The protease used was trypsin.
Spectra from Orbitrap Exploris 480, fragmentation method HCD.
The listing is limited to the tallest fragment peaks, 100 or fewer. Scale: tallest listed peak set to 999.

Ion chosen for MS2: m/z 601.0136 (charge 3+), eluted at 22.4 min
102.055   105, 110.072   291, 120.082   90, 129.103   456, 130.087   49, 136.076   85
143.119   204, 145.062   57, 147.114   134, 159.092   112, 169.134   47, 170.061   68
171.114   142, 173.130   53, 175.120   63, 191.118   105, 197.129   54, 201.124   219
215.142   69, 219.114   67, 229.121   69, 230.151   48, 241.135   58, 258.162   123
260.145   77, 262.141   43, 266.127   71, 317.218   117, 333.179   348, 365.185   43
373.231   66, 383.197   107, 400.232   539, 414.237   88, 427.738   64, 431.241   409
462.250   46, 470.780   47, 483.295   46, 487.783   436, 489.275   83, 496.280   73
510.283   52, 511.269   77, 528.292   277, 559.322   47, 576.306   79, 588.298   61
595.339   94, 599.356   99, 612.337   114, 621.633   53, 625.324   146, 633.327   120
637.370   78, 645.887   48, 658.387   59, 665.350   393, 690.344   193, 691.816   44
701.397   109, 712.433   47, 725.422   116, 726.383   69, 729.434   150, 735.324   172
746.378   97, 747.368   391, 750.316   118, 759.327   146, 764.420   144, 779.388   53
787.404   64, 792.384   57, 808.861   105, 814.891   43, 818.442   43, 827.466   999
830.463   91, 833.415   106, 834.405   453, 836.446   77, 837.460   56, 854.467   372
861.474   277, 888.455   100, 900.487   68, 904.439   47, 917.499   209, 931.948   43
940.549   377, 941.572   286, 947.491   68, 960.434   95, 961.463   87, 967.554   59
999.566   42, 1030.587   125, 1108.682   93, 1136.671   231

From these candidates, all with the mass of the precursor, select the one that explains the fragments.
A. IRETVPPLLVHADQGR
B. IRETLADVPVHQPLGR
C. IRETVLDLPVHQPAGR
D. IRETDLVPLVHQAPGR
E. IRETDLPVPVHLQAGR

C - IRETVLDLPVHQPAGR. Compare the matched b and y ions: 2 for A, 1 for B, 18 for C, 12 for D and 2 for E.

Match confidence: 99%
Ions assigned:
175.120,y1
400.232,y4
528.292,y5
665.350,y6
333.179,y6 2+
764.420,y7
861.474,y8
431.241,y8 2+
487.783,y9 2+
599.356,b5
712.433,b6
827.466,b7
414.237,b7 2+
940.549,b8
470.780,b8 2+
1136.671,b10
637.370,b11 2+
701.397,b12 2+
511.269,y5-NH3
191.118,b3-H2O 2+
1108.682,a10
595.339,p-NH3 3+
169.134,int(PV-CO)
173.130,int(TV-CO)
197.129,int(PV)
201.124,int(TV)
229.121,int(LD)
266.127,int(HQ)
462.250,int(PVHQ)
102.055,Imm-E
110.072,Imm-H
Probably mixed in: KTPGVEIEISGGGSGNGIK (3+), giving y1 147.114, b2 230.151, y3 317.218, b5 483.295, b6 612.337, b7 725.422, y9 746.378, y10 833.415, b8 854.467, b9 967.554